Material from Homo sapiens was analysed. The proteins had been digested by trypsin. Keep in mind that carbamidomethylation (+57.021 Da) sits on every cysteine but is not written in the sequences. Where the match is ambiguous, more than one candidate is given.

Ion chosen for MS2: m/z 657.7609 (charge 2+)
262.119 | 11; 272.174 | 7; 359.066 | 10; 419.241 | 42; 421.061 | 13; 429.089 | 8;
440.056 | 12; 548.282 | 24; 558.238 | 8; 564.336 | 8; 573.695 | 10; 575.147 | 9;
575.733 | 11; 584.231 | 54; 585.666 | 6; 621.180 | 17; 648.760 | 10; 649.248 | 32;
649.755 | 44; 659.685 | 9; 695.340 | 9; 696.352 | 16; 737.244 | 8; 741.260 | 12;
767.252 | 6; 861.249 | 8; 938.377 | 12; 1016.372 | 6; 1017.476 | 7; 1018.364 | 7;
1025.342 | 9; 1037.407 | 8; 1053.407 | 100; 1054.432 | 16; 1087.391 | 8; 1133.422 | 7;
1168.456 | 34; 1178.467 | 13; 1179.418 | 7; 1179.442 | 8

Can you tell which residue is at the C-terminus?
Arginine [R].

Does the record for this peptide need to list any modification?
Yes, report phosphorylation on Y4.

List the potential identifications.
{"FNDY[Phospho]FEFPR": "99%"}

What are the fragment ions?
y(7) = 1053.407, y(8)++ = 584.231, p-NH3++ 13C = 649.755, y(3) = 419.241, p-NH3++ = 649.248, y(4) = 548.282, y(6) = 938.377, b(2) = 262.119, p-H2O++ = 648.760, internal DY[Phospho] = 359.066, b(7)-H2O = 1025.342, y(5) = 695.340, y(2) = 272.174, b(5) = 767.252

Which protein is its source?
Ubiquitin carboxyl-terminal hydrolase 9X (USP9X, Q93008), residues 1812 to 1820 (other genes whose proteins hold it: 1).

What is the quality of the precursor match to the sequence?
By calculation the m/z is 657.7632, which means an error of -3.5 ppm.